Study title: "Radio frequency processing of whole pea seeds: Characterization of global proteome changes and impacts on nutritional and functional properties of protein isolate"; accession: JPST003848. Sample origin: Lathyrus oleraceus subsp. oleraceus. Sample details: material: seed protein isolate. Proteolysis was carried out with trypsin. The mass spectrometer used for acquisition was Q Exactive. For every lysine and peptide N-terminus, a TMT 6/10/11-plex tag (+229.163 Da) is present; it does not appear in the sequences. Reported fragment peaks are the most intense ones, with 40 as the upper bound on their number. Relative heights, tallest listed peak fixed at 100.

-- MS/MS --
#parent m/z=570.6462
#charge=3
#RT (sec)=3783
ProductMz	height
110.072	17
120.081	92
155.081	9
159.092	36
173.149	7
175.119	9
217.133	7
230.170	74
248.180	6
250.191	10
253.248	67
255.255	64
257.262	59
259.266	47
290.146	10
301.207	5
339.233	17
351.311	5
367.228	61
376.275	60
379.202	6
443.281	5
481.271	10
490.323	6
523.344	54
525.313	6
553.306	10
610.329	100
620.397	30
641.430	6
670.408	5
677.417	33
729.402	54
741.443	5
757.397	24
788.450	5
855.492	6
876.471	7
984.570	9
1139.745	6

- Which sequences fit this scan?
  HWGFFEGPFK (0.99)

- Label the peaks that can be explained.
  110.072 -> Imm-H | 120.081 -> Imm-F | 155.081 -> internal-GP | 159.092 -> Imm-W | 230.170 -> intact tag | 339.233 -> a1 | 367.228 -> b1 | 376.275 -> y1 | 379.202 -> b4^2 | 523.344 -> y2 | 525.313 -> a2 | 553.306 -> b2 | 610.329 -> b3 | 620.397 -> y3 | 677.417 -> y4 | 729.402 -> a4 | 757.397 -> b4 | 788.450 -> y5-H2O

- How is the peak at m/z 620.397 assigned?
  m/z 620.397 is assigned as y3, that is, the last 3 residues (PFK), charge 1+.

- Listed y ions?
  y1, y2, y3 and y4.

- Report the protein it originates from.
  Pathogen-related protein (KIW84_056647, A0A9D5ALF0, Pisum sativum), residues 161 to 170.